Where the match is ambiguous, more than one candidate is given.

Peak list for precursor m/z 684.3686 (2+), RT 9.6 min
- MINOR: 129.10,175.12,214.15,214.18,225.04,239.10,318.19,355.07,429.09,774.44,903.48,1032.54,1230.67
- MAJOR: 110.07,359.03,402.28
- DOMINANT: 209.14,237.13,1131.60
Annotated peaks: 175.12 is y(1) +R | 402.28 is y(3) +VK | 903.48 is y(7) | 1032.54 is y(8) +E | 1131.60 is y(9) +V | 1230.67 is y(10) +V | 237.13 is b(2) +HV | 318.19 is b(3)-H2O | 209.14 is a(2) | 110.07 is H immonium
Candidate peptides:
- HVVEEEKDVKR, confident
Theoretical neutral mass: 1366.7205 Da
Intensity explained: 75%
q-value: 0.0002
Source protein: Uncharacterized protein (DPMN_012487, A0A9D4S3E6)
Position in protein: 14-24
Protein's organism: Dreissena polymorpha
Residues the ladder does not order: E5-D8, V9-K10

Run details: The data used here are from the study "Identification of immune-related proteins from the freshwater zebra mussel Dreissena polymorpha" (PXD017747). The sample originates from Dreissena polymorpha. Peptides were produced with trypsin as the protease. Instrument | Q Exactive HF.